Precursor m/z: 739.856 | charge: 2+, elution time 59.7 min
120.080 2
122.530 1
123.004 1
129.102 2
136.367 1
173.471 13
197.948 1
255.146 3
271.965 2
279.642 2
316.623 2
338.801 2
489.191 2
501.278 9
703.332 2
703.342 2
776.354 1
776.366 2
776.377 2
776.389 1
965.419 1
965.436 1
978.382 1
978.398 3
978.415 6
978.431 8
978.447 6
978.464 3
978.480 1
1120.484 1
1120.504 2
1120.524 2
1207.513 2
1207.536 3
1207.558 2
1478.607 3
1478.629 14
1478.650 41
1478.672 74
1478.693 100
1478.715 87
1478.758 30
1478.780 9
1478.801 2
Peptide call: [-17.0265]-QFVRFDSDAASPR [0.90]
Elemental formula: C65H95N19O21
Theoretical neutral mass: 1477.6950 Da
Measured neutral mass: 1477.697 Da
Order not shown by the fragments: Q1-R4, F5-D6, S7-D8, P12-R13
Peak assignments: {"imm(F)": 120.080, "y2-NH3": 255.146, "y5": 501.278, "y7": 703.332, "b6": 776.377, "y9": 965.436, "b8": 978.431, "b10": 1120.504, "b11": 1207.536, "precursor": 1478.693}

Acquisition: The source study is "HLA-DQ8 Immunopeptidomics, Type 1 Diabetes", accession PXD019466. Species of origin: Homo sapiens. Experimental condition: material: B lymphoblastoid cells (EBV-transformed), HLA-DQ8 immunopurified peptides; extract: anti-HLA-DQ immunoaffinity, acid elution. The samples were not digested with a protease. Instrument = Orbitrap Fusion.